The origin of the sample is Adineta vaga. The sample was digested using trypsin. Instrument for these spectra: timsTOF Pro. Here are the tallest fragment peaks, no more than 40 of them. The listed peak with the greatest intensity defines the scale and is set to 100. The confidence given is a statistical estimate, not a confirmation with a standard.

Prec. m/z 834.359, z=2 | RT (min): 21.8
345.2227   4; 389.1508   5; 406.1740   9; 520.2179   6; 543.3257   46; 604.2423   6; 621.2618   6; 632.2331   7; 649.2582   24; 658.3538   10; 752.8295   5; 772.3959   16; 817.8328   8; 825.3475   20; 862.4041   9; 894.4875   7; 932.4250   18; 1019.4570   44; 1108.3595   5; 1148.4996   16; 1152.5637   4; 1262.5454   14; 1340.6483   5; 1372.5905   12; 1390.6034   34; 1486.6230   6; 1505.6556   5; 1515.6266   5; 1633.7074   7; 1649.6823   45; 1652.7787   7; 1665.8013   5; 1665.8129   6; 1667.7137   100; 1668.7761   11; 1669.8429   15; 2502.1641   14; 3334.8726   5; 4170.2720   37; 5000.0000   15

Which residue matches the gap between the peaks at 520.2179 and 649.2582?
The gap equals 129.0403 and corresponds to glutamate (E), which has a residue mass of 129.0426.

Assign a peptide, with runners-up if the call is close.
YNQNESC[Carbamidomethyl]NDPTGLR - near certain, 99%

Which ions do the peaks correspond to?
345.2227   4 [y3]; 389.1508   5 [b3-NH3]; 406.1740   9 [b3]; 520.2179   6 [b4]; 543.3257   46 [y5]; 604.2423   6 [?]; 621.2618   6 [a5]; 632.2331   7 [b5-NH3]; 649.2582   24 [b5]; 658.3538   10 [y6]; 752.8295   5 [y13²⁺]; 772.3959   16 [y7]; 817.8328   8 [?]; 825.3475   20 [p-H2O²⁺]; 862.4041   9 [?]; 894.4875   7 [?]; 932.4250   18 [y8]; 1019.4570   44 [y9]; 1108.3595   5 [b9-NH3]; 1148.4996   16 [y10]; 1152.5637   4 [?]; 1262.5454   14 [y11]; 1340.6483   5 [?]; 1372.5905   12 [y12-H2O]; 1390.6034   34 [y12]; 1486.6230   6 [y13-H2O]; 1505.6556   5 [?]; 1515.6266   5 [?]; 1633.7074   7 [?]; 1649.6823   45 [?]; 1652.7787   7 [?]; 1665.8013   5 [?]; 1665.8129   6 [?]; 1667.7137   100 [p]; 1668.7761   11 [?]; 1669.8429   15 [?]; 2502.1641   14 [?]; 3334.8726   5 [?]; 4170.2720   37 [?]; 5000.0000   15 [?]

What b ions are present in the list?
b3, b4 and b5.

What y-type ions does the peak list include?
y3, y5, y6, y7, y8, y9, y10, y11, y12 and y13.